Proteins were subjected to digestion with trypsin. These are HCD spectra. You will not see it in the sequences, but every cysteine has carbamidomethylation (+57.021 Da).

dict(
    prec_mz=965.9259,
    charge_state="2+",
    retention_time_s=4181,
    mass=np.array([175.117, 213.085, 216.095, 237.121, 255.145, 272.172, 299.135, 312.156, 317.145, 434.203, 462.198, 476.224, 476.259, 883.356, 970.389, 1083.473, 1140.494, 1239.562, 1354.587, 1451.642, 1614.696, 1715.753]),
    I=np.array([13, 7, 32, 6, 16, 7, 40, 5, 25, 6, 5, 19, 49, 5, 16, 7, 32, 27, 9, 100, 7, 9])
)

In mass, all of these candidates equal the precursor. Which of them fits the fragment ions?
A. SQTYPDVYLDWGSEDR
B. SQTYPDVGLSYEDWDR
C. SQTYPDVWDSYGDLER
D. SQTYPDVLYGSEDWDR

Choice B (SQTYPDVGLSYEDWDR).

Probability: 99%
Annotation: 175.117 [y1], 476.224 [y3], 883.356 [y6], 970.389 [y7], 1083.473 [y8], 1140.494 [y9], 1239.562 [y10], 1354.587 [y11], 1451.642 [y12], 1614.696 [y13], 1715.753 [y14], 216.095 [b2], 317.145 [b3], 299.135 [b3-H2O], 462.198 [b4-H2O], 213.085 [int. PD], 312.156 [int. PDV]